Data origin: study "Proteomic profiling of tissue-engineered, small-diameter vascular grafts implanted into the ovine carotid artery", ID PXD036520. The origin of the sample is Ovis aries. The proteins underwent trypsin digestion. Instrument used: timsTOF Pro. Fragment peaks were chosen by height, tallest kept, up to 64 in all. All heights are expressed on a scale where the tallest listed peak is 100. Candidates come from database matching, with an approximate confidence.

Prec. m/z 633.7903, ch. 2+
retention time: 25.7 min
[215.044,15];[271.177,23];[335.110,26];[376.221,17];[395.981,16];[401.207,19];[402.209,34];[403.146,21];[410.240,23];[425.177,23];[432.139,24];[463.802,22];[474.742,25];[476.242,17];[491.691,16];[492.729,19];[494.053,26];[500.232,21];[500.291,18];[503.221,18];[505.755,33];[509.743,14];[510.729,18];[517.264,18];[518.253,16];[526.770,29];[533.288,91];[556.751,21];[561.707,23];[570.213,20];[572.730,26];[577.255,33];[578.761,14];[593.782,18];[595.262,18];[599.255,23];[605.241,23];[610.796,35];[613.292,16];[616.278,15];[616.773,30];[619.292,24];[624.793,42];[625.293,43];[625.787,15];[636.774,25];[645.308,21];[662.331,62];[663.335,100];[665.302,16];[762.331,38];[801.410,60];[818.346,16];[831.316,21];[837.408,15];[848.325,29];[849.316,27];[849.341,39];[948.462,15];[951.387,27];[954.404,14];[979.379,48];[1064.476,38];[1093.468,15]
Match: C[Pyro-carbamidomethyl]ASFRENMLR - likely
Ion assignments:
533.29 y4
662.33 y5
801.41 y6-NH3
979.38 b8
526.77 y8++
951.39 a8
474.74 y7-NH3++
271.18 y2-NH3
645.31 y5-NH3
831.32 b7-NH3
401.21 y6-NH3++
518.25 y8-NH3++